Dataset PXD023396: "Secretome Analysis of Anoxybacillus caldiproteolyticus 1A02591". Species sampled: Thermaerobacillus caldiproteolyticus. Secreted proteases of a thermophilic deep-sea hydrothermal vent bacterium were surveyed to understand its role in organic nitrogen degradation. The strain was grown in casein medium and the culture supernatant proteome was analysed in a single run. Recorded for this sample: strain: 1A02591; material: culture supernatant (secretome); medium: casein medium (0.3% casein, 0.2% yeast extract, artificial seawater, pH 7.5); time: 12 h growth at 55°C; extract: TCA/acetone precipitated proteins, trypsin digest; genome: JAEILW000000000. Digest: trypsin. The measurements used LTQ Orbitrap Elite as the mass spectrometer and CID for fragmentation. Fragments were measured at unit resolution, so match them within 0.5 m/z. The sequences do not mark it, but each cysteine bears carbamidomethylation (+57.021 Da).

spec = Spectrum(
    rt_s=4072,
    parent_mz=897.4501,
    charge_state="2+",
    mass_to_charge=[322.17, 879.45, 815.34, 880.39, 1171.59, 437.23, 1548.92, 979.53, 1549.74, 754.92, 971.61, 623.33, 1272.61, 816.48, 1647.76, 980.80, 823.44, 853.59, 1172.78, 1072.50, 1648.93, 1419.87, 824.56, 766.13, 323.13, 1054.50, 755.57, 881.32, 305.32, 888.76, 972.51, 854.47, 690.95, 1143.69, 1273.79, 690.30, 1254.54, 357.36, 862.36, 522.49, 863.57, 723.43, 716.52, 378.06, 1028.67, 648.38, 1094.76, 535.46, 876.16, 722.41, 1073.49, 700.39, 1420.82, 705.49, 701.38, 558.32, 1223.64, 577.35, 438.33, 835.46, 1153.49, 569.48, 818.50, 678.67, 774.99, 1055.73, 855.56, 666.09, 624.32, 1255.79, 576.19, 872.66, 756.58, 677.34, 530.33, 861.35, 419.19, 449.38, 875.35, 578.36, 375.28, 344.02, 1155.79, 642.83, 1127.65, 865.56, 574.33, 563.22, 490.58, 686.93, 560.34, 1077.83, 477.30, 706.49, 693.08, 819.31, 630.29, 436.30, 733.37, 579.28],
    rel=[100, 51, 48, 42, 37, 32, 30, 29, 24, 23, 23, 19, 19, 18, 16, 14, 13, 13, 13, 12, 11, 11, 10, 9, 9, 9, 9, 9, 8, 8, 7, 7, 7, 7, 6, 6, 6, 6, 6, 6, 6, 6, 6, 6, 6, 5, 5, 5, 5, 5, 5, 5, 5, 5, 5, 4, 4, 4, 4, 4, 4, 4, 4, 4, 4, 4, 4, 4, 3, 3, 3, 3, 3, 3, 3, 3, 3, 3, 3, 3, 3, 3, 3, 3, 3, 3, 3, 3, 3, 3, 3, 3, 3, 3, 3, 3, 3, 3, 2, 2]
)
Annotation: y3 (375.28), y5 (623.33), y6 (722.41), y7 (823.44), y9 (979.53), y11 (1223.64), y13++ (754.92), b6 (700.39), b7 (815.34), b9 (971.61), b10 (1072.50), b11 (1171.59), b12 (1272.61), b13 (1419.87), b15 (1647.76), b10-H2O (1054.50), b11-H2O (1153.49), b12-H2O (1254.54), y5 iso1 (624.32), b7 iso1 (816.48), b9 iso1 (972.51), b10 iso1 (1073.49), b11 iso1 (1172.78), b12 iso1 (1273.79), b13 iso1 (1420.82), b15 iso1 (1648.93)
Putative IDs:
  GVEEREDGVTVTFEVK: 99%
Explained intensity: 37% | Backbone bonds with an ion: 10 of 15 | Protein match: Dihydrolipoyl dehydrogenase (HNR31_000918, A0A7W0BXL3) | Organism: Thermaerobacillus caldiproteolyticus | Measured neutral mass: 1792.886 Da